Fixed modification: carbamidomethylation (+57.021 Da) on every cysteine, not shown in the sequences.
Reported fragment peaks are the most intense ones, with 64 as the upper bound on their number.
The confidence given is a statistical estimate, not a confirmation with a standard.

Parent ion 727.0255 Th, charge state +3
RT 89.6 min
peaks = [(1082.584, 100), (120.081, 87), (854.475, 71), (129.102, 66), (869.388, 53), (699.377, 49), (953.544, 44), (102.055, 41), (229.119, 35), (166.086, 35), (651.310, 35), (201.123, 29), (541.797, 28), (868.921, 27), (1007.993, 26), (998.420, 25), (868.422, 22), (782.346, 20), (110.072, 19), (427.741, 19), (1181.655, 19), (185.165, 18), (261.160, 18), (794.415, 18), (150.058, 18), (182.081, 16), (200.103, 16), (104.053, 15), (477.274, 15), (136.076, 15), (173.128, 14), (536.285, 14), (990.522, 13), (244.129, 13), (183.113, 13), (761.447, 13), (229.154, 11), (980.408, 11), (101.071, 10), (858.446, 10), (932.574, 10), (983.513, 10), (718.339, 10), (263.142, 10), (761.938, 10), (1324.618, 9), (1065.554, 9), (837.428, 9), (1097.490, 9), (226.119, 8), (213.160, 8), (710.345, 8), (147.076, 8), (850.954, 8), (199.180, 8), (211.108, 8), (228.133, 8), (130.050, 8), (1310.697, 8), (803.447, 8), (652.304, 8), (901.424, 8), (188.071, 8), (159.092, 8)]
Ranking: {"VLQREVEVEVESMDKAGNF": "99%"}
Mods: none
Calculated monoisotopic mass: 2178.0627 Da
Precursor error: -3.7 ppm
Backbone bonds with an ion: 10 of 18
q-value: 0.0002
Protein: Staphylococcal nuclease domain-containing protein 1 (SND1, Q7KZF4)
Location: 589-607
Observed mass: 2178.055 Da
Stretches of unproven order: V1-L2, Q3-E7, K15-N18
Assignments: b9+ at 1082.584, imm(F) at 120.081, b7+ at 854.475, y8+ at 869.388, b8+ at 953.544, imm(E) at 102.055, EV internal at 229.119, y1+ at 166.086, y6+ at 651.310, EV-CO internal at 201.123, b9++ at 541.797, y9+ at 998.420, y7+ at 782.346, b7++ at 427.741, b10+ at 1181.655, a2+ at 185.165, imm(M) at 104.053, b8++ at 477.274, y5+ at 536.285, DK internal at 244.129, y9-H2O+ at 980.408, imm(Q) at 101.071, b9-NH3+ at 1065.554, y10+ at 1097.490, b2+ at 213.160, EV-H2O internal at 211.108, b11+ at 1310.697

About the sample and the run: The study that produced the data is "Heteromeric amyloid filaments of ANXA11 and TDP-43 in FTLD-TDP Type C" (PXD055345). The sample derives from Homo sapiens. Sample conditions: material: prefrontal cortex, sarkosyl-insoluble filament extract; clinical group: FTLD-TDP type C; extract: sarkosyl-insoluble, chymotrypsin digest; fraction: 3. The digest was prepared with chymotrypsin. Run on Q Exactive Plus, fragmented with HCD.